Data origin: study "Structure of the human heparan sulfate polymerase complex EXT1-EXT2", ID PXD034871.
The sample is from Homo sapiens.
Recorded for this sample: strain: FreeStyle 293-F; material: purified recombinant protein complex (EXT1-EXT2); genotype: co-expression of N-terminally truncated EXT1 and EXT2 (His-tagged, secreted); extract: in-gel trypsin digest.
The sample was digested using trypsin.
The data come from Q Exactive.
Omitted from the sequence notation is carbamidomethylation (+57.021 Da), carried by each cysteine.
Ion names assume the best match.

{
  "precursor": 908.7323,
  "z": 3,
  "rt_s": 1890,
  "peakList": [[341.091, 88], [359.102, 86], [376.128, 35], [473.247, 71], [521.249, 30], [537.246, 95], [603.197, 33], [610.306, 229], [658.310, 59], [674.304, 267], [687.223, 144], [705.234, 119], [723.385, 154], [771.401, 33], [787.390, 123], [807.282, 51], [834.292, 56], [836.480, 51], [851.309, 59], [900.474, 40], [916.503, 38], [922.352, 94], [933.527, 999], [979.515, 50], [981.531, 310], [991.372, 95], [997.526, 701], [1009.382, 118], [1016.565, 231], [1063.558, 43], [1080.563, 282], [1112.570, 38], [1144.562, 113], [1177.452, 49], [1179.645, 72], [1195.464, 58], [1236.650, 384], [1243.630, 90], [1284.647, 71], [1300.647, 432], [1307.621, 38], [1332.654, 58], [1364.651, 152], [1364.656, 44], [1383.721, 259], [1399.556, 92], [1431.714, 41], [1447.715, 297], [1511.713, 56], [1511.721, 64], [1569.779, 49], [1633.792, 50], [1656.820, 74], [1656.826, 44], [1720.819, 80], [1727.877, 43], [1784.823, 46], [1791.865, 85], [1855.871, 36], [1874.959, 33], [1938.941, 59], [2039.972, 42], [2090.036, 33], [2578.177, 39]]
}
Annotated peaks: y4 at 537.246, y5 +H at 674.304, y6 +I at 787.390, y7 +L at 900.474, y8 +P at 997.526, y9 +M(+15.99) at 1144.562, y10 +Y at 1307.621, y11 +G at 1364.651, y12 +F at 1511.713, y14 +SW at 1784.823, y15 +A at 1855.871, b3 +QSC at 376.128, y4-CH4SO at 473.247, y5-CH4SO at 610.306, y7-CH4SO at 836.480, y8-CH4SO at 933.527, y8-H2O at 979.515, y9-CH4SO at 1080.563, y10-CH4SO at 1243.630, y11-CH4SO at 1300.647, y12-CH4SO at 1447.715, y13-CH4SO at 1633.792, y14-CH4SO at 1720.819, y15-CH4SO at 1791.865, y16-CH4SO at 1938.941, y17-CH4SO at 2039.972, b3-NH3 at 359.102, b5-H2O at 603.197, b6-NH3 at 705.234, b8-H2O at 922.352, b9-H2O at 1009.382, b10-H2O at 1195.464, b12-H2O at 1399.556
Top candidate: QSCMNTFASWFGYM(+15.99)PLIHSQM(+15.99)R
Match probability: 0.98
Monoisotopic mass: 2723.1753 Da
Mass error: -0.1 ppm
Species: Homo sapiens
Stretches of unproven order: Q1-C3, M4-F7, S9-W10, S19-R22